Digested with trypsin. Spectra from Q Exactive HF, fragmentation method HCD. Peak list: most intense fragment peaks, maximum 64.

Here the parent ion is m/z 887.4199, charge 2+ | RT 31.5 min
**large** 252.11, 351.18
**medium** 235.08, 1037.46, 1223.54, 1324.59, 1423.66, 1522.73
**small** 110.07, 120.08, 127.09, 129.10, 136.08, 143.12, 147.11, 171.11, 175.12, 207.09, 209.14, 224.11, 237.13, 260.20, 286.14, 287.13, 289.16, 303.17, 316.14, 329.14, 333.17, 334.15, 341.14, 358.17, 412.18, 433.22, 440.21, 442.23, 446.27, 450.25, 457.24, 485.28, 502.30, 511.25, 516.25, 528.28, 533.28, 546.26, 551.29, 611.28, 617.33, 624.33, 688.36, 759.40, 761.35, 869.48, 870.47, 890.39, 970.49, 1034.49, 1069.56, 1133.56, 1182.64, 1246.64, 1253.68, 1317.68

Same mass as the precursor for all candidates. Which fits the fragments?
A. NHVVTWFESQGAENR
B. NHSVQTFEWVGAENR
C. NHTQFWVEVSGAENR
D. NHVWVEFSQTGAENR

The peptide is NHVVTWFESQGAENR (A). Matching the b and y ions to the spectrum gives 14 for A, 5 for B, 5 for C and 7 for D.

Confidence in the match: confident
Peak annotations: 252.11 (b2), 351.18 (b3), 235.08 (b2-NH3), 1423.66 (y12), 1324.59 (y11), 1223.54 (y10), 1037.46 (y9), 1522.73 (y13), 450.25 (b4), 334.15 (b3-NH3), 761.35 (y7), 110.07 (H immonium), 289.16 (y2), 333.17 (b3-H2O), 890.39 (y8), 533.28 (b5-H2O), 175.12 (y1), 224.11 (a2), 433.22 (b4-NH3), 551.29 (b5), 546.26 (y5), 120.08 (F immonium), 237.13 (HV internal), 209.14 (HV-CO internal)